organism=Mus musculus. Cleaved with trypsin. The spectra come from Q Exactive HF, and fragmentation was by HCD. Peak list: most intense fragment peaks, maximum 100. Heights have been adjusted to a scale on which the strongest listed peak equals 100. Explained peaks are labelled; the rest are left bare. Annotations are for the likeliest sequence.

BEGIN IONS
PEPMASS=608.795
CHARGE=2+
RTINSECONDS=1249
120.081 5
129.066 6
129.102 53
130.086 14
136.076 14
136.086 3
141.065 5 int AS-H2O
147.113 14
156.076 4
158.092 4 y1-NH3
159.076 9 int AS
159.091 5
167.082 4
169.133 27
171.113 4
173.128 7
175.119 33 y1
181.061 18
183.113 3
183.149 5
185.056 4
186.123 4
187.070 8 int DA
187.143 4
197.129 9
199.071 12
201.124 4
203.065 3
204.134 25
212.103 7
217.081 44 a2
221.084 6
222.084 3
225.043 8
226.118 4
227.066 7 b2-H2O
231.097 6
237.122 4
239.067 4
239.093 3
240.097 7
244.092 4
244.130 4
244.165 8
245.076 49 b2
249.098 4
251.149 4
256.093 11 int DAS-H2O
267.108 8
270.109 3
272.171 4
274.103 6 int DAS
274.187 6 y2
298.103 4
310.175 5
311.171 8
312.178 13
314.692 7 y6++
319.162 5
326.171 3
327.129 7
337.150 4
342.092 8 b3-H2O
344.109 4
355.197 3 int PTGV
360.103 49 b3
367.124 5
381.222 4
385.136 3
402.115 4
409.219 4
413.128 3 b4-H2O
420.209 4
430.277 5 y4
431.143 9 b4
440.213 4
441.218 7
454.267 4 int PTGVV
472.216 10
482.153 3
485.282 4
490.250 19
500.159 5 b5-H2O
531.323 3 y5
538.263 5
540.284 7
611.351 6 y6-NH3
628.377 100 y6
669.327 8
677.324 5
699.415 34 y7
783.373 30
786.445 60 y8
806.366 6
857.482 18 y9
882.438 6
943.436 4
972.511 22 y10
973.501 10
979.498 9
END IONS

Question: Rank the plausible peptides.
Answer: DEDASAPTGVVR
How sure: 99%

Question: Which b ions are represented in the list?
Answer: b2, b3 and b4.